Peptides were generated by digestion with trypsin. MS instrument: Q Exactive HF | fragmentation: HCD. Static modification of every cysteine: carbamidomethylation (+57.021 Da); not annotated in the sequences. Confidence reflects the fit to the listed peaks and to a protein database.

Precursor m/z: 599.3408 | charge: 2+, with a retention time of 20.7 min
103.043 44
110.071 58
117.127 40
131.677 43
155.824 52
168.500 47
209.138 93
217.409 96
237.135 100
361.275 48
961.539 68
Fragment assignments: y8 at 961.539; b2 at 237.135; a2 at 209.138; immonium H at 110.071
Top candidate: VHAQVQQFLK
Posterior probability: 0.60
Next best: none of these, probability 0.40
Neutral mass: 1196.667 Da